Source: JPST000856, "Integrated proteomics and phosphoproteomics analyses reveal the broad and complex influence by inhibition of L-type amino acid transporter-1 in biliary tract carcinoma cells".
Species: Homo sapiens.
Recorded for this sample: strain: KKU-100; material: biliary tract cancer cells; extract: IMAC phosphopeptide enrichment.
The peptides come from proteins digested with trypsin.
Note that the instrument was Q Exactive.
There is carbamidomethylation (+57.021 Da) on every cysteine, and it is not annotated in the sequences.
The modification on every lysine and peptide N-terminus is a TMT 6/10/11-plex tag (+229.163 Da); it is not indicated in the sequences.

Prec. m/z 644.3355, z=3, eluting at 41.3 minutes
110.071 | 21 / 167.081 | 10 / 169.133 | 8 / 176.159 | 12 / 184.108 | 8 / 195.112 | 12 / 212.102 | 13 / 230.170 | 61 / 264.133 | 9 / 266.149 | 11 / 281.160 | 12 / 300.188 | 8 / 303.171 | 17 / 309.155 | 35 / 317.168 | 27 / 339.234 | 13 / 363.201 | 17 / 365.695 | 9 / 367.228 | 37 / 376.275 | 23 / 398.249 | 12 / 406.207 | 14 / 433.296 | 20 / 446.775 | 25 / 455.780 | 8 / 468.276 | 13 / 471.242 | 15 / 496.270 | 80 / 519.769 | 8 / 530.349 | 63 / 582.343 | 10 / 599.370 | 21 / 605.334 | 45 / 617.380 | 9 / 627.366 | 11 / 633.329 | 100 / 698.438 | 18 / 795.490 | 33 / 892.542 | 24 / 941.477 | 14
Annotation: y1 at 376.28, y2 at 433.30, y3 at 530.35, b1 at 367.23, b2 at 496.27, b3 at 633.33, b3²⁺ at 317.17, b4²⁺ at 365.70, b6 at 941.48, b6²⁺ at 471.24, b7²⁺ at 519.77, y4-H3PO4 at 599.37, y4-H3PO4²⁺ at 300.19, y5-H3PO4 at 698.44, y6-H3PO4 at 795.49, y6-H3PO4²⁺ at 398.25, y7-H3PO4 at 892.54, y7-H3PO4²⁺ at 446.78, a1 at 339.23, a2 at 468.28, a3 at 605.33, int(PN-CO) at 184.11, int(PP) at 195.11, int(PN) at 212.10, int(PPN) at 309.16, int(PPNP) at 406.21, H immonium at 110.07, intact tag at 230.17
Plausible peptides:
1. HEHPPNPPVS(ph)PGK (99%)
Modifications: phosphorylation on S10 | Molecular formula: C78[13C]8H134N21[15N]2O25P | Calculated mass: 1929.9868 Da | Precursor error: -1.1 ppm | Explained intensity: 85% | Protein match: Activating transcription factor 7-interacting protein 1 (ATF7IP, Q6VMQ6) | Measured neutral mass: 1929.985 Da